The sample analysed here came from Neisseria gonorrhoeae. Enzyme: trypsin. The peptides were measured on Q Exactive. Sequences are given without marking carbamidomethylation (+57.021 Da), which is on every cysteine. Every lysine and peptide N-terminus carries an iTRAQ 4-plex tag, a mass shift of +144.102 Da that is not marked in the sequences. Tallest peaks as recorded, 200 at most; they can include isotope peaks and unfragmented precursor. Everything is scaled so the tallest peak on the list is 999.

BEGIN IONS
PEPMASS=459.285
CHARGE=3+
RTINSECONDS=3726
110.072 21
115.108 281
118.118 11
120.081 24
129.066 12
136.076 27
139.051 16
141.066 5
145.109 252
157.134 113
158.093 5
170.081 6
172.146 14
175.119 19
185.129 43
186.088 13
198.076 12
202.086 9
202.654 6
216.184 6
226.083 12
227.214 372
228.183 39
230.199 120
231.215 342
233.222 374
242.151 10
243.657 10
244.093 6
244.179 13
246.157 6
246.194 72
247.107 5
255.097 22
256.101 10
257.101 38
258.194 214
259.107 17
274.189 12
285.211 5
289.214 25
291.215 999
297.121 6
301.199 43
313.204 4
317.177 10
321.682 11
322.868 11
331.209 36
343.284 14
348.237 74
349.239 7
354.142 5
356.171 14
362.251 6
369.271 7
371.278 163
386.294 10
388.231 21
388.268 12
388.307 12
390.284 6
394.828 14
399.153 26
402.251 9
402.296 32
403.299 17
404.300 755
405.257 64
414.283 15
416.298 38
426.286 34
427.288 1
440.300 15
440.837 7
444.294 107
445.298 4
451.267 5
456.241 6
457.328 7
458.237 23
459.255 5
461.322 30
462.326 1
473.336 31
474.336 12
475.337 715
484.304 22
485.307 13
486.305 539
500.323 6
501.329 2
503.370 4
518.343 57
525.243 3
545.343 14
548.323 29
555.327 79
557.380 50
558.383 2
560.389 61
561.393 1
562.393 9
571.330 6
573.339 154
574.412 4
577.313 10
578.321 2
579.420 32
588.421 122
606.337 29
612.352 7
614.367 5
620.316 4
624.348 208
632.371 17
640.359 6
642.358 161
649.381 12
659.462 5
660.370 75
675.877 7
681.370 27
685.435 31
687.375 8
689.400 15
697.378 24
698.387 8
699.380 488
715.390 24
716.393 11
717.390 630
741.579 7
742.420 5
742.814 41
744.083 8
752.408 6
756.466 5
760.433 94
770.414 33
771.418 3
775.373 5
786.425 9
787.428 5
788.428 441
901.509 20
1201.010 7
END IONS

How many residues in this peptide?
11 residues long.

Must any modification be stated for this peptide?
No, none to report.

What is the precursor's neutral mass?
With 1.00728 as the proton mass, (m/z − 1.00728) × 3 = 1374.833 Da.

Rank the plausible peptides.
{"IIDSSGALALK": "high, 99%"}

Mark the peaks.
{"115.108": "reporter ion", "129.066": "int GA", "145.109": "cleaved tag", "157.134": "int AL-CO", "185.129": "int AL", "202.654": "y2^2", "230.199": "a1", "242.151": "int GAL", "258.194": "b1", "274.189": "y1-NH3", "291.215": "y1", "343.284": "a2", "371.278": "b2", "404.300": "y2", "457.328": "y3-H2O", "475.337": "y3", "486.305": "b3", "545.343": "a4", "555.327": "b4-H2O", "573.339": "b4", "588.421": "y4", "632.371": "a5", "642.358": "b5-H2O", "659.462": "y5", "660.370": "b5", "689.400": "a6", "699.380": "b6-H2O", "717.390": "b6", "760.433": "a7", "770.414": "b7-H2O", "771.418": "b7-H2O 13C", "788.428": "b7", "901.509": "b8"}

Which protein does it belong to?
Dihydrolipoyl dehydrogenase (lpdA, A0AB74EBJ2), residues 283 to 293; it is shared, with other genes numbering 2.

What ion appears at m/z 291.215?
At m/z 291.215: y1, corresponding to the last residue (K), charge 1+.

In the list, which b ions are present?
b1, b2, b3, b4, b5, b6, b7 and b8.